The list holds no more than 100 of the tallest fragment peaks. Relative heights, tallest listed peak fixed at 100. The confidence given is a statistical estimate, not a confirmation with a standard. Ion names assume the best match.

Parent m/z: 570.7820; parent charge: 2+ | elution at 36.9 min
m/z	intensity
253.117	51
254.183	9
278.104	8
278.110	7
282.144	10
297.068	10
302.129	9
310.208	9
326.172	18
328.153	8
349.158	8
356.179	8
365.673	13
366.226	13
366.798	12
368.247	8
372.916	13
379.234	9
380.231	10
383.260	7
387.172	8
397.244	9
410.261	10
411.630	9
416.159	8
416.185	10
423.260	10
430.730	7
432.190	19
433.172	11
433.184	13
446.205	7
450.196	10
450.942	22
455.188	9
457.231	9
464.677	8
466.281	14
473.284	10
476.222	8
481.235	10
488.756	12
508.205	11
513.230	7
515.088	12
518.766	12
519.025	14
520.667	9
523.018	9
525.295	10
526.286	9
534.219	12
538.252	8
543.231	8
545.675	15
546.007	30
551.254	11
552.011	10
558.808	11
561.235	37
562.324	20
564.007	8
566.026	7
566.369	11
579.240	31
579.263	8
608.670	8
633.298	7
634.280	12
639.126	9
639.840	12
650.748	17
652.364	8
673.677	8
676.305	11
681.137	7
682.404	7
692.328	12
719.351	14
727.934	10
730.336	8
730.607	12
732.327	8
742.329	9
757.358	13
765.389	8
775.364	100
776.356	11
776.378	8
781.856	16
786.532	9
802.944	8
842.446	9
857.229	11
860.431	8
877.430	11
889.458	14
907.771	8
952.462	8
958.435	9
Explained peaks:
* 253.12 = y2
* 562.32 = y5
* 278.11 = b2
* 450.20 = b4
* 579.24 = b5
* 676.31 = b6
* 775.36 = b7
* 432.19 = b4-H2O
* 433.17 = b4-NH3
* 561.24 = b5-H2O
* 757.36 = b7-H2O
* 958.44 = b9-NH3
* 326.17 = int(EPV)
* 397.24 = int(PVIS)
Best candidate: YNATEPVISF
Conf.: 0.99
Alternative assignments: none
Error: -0.4 ppm
Intensity explained: 28%
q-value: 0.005
Protein match: Adenylate kinase isoenzyme 1 (Ak1, Q9R0Y5)
Organism: Mus musculus

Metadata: Taxon: Mus musculus. Experimental condition: material: muscle; extract: endogenous peptide extract. Measurement was carried out with no protease digestion. For these measurements the instrument was timsTOF HT.